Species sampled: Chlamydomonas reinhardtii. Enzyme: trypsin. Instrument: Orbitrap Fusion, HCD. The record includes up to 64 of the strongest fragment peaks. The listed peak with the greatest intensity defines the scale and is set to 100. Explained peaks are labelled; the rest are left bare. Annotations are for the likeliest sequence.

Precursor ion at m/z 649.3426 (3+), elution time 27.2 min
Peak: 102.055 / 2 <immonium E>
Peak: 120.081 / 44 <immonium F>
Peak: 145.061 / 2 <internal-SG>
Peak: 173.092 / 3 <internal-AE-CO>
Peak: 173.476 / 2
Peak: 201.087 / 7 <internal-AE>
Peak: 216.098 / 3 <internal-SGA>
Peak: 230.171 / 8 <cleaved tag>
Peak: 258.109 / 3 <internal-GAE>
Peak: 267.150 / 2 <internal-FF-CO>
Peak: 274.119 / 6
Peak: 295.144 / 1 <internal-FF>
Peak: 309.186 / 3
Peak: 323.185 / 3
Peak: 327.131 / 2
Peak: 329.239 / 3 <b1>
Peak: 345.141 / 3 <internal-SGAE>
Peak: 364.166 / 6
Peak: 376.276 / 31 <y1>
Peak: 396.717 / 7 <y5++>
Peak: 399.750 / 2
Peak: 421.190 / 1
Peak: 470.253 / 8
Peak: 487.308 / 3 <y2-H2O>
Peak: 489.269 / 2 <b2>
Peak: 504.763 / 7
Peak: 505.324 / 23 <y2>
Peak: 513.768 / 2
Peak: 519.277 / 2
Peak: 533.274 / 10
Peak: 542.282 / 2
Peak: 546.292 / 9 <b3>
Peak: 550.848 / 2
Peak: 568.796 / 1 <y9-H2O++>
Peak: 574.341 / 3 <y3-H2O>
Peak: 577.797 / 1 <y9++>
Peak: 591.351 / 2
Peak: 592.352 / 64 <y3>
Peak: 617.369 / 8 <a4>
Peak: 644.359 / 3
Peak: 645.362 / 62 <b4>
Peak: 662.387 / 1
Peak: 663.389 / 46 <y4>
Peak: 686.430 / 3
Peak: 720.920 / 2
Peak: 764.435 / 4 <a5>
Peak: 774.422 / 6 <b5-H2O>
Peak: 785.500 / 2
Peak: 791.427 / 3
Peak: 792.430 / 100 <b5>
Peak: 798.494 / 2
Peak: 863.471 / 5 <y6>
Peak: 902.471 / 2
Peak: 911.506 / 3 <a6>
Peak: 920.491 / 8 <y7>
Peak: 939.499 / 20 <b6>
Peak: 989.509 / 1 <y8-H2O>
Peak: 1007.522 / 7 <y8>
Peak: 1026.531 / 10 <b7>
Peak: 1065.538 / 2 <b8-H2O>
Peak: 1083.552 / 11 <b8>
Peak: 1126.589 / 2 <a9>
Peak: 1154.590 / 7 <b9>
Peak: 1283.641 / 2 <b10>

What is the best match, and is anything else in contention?
[TMT6plex]-VC[Carbamidomethyl]GVFFSGAEASEK[TMT6plex]
Estimated confidence: secure